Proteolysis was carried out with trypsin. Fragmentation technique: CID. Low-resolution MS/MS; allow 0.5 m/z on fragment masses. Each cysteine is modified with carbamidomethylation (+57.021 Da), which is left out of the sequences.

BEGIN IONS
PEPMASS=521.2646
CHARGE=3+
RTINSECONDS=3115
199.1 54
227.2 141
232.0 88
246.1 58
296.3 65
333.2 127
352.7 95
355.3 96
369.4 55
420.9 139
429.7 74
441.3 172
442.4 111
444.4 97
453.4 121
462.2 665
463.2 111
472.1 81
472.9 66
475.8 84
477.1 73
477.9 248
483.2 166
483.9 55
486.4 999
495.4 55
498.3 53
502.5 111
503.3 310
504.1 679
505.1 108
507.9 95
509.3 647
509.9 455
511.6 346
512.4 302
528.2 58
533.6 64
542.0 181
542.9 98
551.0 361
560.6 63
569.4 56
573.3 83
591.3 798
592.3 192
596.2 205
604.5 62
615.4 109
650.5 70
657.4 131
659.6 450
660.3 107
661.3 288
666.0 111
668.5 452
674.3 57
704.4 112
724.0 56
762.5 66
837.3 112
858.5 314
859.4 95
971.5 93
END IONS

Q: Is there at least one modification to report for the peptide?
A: No reportable modification.

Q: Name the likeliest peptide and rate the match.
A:
#1 ILGASSQSNLEETGR [0.99]

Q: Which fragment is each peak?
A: 199.1 is a(2) | 227.2 is b(2) | 232.0 is y(2) or y(4) 2+ | 296.3 is y(5) 2+ | 333.2 is y(3) | 352.7 is y(6) 2+ | 355.3 is b(4) | 420.9 is b(9)-H2O 2+ | 429.7 is b(9) 2+ | 453.4 is y(8) 2+ | 462.2 is y(4) | 463.2 is y(4) isotope | 486.4 is b(10) 2+ | 542.0 is b(11)-H2O 2+ | 551.0 is b(11) 2+ | 573.3 is y(5)-H2O | 591.3 is y(5) | 592.3 is y(5) isotope | 604.5 is y(11) 2+ | 615.4 is b(12) 2+ | 657.4 is b(7) | 666.0 is b(13) 2+ | 668.5 is y(13) 2+ | 704.4 is y(6) | 858.5 is b(9) | 859.4 is b(9) isotope | 971.5 is b(10)

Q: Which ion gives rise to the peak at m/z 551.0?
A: m/z 551.0 is assigned as b(11) 2+, that is, the first 11 residues (ILGASSQSNLE), charge 2+.

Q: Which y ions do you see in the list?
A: y3, y4, y5, y6, y8, y11 and y13.

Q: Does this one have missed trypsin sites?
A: No missed sites.

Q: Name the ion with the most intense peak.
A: The identity of the m/z 486.4 peak is b(10) 2+: the first 10 residues (ILGASSQSNL), charge 2+.